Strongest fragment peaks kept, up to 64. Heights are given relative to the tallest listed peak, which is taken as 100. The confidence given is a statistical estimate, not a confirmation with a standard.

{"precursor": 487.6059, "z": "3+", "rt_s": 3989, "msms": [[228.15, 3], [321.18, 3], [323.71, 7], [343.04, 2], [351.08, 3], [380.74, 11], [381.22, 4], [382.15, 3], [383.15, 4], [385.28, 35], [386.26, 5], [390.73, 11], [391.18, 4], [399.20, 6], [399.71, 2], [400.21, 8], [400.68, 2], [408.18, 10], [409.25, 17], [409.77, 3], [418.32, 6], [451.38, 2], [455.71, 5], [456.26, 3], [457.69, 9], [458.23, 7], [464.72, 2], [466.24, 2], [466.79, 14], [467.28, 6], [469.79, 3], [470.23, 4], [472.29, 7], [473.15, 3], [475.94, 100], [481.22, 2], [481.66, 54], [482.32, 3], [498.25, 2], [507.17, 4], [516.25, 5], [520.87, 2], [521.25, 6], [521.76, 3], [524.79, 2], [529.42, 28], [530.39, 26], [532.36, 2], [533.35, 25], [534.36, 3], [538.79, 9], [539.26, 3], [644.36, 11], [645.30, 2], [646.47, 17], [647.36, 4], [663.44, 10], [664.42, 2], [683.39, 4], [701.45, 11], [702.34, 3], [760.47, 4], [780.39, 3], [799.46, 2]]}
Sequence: [+304.2071]-IDINGDGSPLR (99%)
Calculated mass: 1459.7955 Da
Precursor error: +0.2 ppm
Backbone bonds with an ion: 8 of 10
Neutral mass: 1459.796 Da
Residues whose order the peaks leave open: P9-R11
Explained peaks: 380.74 (b4++), 385.28 (y3), 386.26 (y3 isotope), 408.18 (y8++), 409.25 (b5++), 418.32 (b1), 457.69 (b6-H2O++), 464.72 (y9++), 466.79 (b6++), 472.29 (y4), 473.15 (y4 isotope), 481.66 (precursor-H2O+++), 529.42 (y5), 533.35 (b2), 534.36 (b2 isotope), 538.79 (b8++), 644.36 (y6), 645.30 (y6 isotope), 646.47 (b3), 647.36 (b3 isotope), 701.45 (y7), 702.34 (y7 isotope), 760.47 (b4), 799.46 (b5-H2O)

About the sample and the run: Species sampled: Streptomyces formicae. Experimental condition: material: whole-cell biomass; medium: SFM agar; time: 5 days growth. enzyme=trypsin. Recorded with CID fragmentation (instrument: Orbitrap Eclipse). Expect fragment mass errors of up to 0.5 m/z.